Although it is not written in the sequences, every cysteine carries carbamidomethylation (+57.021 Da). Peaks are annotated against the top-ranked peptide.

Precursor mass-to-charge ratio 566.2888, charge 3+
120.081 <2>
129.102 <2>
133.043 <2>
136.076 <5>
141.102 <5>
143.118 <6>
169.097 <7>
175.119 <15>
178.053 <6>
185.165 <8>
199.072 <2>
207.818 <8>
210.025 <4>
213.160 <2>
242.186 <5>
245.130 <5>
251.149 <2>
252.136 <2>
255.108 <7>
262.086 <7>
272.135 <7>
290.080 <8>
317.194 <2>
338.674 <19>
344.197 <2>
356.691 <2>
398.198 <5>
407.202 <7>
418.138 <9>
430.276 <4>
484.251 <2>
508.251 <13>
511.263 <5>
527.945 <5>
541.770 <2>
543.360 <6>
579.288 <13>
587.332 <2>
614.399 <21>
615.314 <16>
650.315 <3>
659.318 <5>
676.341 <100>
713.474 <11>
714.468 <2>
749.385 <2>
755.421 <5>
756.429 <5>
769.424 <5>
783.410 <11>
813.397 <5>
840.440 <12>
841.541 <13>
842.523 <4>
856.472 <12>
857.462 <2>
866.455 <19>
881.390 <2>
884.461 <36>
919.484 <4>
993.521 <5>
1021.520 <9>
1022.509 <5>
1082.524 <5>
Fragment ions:
ion	m/z
y1	175.119
y4	508.251
y5	579.288
y6	676.341
y6++	338.674
y7	813.397
y7++	407.202
y10	1082.524
y10++	541.770
y14+++	527.945
b2	272.135
b6++	356.691
b7	783.410
b8	884.461
b9	1021.520
b9++	511.263
y6-NH3	659.318
y7-H2O++	398.198
b2-NH3	255.108
b8-H2O	866.455
a7	755.421
a9	993.521
internal PA-CO	141.102
internal PA	169.097
internal PF	245.130
internal PFV	344.197
Imm-F	120.081
Peptide matches:
- DRPFVPATHPAFGER: 0.99
Chemical formula: C77H113N23O21; Mass error: -2.1 ppm; Backbone bonds with an ion: 10 of 14; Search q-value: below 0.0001; Protein: Polyphosphate kinase (ppk, A0A9R0U781); Location: 421-435

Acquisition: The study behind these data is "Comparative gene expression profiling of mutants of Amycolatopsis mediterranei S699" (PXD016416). The sample was sourced from Amycolatopsis mediterranei S699. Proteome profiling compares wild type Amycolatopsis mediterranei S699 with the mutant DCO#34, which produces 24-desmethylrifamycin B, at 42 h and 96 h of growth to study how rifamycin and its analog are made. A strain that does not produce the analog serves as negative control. Sample conditions: material: cells. Digested with trypsin. Analysis was carried out on Q Exactive.